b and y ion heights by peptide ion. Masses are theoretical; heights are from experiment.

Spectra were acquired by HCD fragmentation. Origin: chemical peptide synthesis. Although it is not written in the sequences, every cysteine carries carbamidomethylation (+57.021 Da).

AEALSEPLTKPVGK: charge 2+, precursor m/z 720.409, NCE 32
147.113 3 y1
201.087 60 b2
204.134 15 y2
272.124 100 b3
303.203 3 y3
385.208 10 b4
400.255 52 y4
420.271 16 y8^2
472.240 6 b5
484.792 1 y9^2
528.350 10 y5
584.850 8 y11^2
601.283 3 b6
620.369 10 y12^2
629.398 11 y6
684.890 2 y13^2
742.482 4 y7
839.535 80 y8
968.578 12 y9
1055.609 34 y10
1168.694 6 y11
1236.683 1 b12
1239.731 5 y12

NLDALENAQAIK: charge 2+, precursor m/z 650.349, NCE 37
147.113 29 y1
228.134 100 b2
260.197 16 y2
331.234 32 y3
343.161 46 b3
414.198 20 b4
459.293 22 y4
527.282 2 b5
530.330 22 y5
644.373 31 y6
656.325 1 b6
773.415 42 y7
886.499 22 y8
957.536 19 y9
1072.563 36 y10

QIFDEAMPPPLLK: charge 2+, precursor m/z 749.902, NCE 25
147.113 2 y1
242.150 16 b2
260.197 3 y2
389.218 4 b3
470.334 3 y4
504.245 2 b4
567.386 8 y5
629.331 1 y11^2
633.288 4 b5
664.439 100 y6
704.325 10 b6
795.480 22 y7
835.365 11 b7
866.517 17 y8
995.559 7 y9
1110.586 11 y10
1239.608 2 b11
1257.655 27 y11

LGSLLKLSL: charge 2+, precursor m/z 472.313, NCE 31
132.102 38 y1
171.113 80 b2
219.134 36 y2
258.145 74 b3
332.218 8 y3
343.744 6 y6^2
371.229 41 b4
406.766 21 b8^2
460.313 80 y4
573.397 100 y5
612.408 83 b6
686.481 17 y6
725.492 13 b7
773.513 29 y7
812.524 31 b8
830.535 67 y8